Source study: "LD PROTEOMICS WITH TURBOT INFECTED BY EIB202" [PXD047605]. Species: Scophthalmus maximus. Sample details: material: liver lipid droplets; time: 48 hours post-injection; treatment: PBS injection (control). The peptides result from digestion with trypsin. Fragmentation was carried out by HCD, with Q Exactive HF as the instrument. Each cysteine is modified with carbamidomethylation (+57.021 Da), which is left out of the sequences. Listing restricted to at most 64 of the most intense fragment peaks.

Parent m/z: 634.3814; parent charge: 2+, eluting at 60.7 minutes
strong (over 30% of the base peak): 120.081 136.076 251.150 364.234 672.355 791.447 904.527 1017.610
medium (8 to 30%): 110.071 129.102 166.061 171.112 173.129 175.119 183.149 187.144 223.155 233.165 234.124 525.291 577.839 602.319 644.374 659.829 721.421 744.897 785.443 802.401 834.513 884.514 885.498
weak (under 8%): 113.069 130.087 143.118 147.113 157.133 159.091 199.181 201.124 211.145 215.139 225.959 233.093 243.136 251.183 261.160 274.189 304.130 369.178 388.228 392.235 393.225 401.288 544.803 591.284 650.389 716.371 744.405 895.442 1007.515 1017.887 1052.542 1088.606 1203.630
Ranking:
#1 LHILFQDLIR (prob. 99%)
PTMs: none | Error: +2.7 ppm | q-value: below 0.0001 | Order not shown by the fragments: Q6-D7
Ion assignments:
1017.610: y8
251.150: b2
904.527: y7
120.081: imm(F)
364.234: b3
791.447: y6
577.839: y9²⁺
223.155: a2
110.071: imm(H)
175.119: y1
233.165: internal LF-CO
644.374: y5
401.288: y3
261.160: internal LF